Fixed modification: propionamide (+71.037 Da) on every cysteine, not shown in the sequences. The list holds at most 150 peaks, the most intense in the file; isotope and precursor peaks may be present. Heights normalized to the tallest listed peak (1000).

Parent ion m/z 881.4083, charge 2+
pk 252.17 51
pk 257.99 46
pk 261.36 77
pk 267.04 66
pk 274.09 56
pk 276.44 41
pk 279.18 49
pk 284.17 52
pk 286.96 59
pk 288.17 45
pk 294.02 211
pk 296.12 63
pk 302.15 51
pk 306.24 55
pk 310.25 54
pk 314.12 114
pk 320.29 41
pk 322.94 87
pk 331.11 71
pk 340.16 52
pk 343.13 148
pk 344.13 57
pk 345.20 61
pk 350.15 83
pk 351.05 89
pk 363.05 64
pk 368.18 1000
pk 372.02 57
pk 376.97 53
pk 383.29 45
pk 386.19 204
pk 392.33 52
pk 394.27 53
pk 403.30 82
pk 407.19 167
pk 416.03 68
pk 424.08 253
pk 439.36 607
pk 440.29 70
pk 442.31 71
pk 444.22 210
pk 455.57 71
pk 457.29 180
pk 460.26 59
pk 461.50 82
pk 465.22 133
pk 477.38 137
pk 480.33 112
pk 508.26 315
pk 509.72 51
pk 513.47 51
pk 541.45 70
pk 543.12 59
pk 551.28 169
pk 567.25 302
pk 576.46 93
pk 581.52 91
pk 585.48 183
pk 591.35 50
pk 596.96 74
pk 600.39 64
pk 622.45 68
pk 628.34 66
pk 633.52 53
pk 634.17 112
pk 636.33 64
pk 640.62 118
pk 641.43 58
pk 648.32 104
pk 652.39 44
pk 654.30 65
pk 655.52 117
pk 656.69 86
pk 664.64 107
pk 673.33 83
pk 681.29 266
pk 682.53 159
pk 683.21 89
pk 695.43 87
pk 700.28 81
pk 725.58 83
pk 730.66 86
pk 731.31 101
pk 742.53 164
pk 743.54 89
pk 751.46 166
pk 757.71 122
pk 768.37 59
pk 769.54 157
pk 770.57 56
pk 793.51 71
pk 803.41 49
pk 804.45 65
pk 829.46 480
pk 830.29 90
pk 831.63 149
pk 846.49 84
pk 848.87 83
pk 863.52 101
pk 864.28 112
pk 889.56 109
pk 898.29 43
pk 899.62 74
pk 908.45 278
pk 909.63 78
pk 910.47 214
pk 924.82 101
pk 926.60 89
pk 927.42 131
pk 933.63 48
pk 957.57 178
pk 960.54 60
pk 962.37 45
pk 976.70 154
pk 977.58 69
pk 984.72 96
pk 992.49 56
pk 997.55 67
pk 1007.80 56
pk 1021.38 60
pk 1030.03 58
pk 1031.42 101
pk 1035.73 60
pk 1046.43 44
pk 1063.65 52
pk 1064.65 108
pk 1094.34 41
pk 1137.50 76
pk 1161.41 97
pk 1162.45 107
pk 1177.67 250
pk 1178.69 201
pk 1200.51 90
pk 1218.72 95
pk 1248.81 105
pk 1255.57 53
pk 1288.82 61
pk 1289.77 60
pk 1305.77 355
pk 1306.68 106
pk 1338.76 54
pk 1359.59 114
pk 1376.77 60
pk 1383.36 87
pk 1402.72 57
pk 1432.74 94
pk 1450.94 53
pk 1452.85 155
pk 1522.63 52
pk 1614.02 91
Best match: EQQAQNSFSSFTLM(ox)K, 0.99
Theoretical neutral mass: 1760.8039 Da
Precursor error: -1.1 ppm
Intensity explained: 35%
Protein match: N-acetyl-D-glucosamine kinase (Nagk, Q9QZ08)
Location: 292-306
Protein's organism: Mus musculus
Order taken from the database: E1-Q3, M14-K15
Ions assigned: y(2) 294.02 | b(3)-H2O 368.18 | b(3) 386.19 | y(3) 407.19 | b(4)-H2O 439.36 | b(4) 457.29 | y(4) 508.26 | b(5)-H2O 567.25 | b(5) 585.48 | y(5) 655.52 | b(6)-H2O 681.29 | y(6) 742.53 | y(6) isotope 743.54 | b(7)-H2O 768.37 | y(7) 829.46 | y(7) isotope 830.29 | b(8) 933.63 | y(8) 976.70 | y(8) isotope 977.58 | y(9) 1063.65 | y(10) 1177.67 | y(10) isotope 1178.69 | y(11) 1305.77 | y(11) isotope 1306.68 | b(12)-NH3 1338.76 | y(12) 1376.77

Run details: The sample was sourced from Mus musculus. Proteolysis: trypsin. Instrument used: LTQ Orbitrap Elite. Fragmentation used: CID. Fragment tolerance: 0.5 m/z.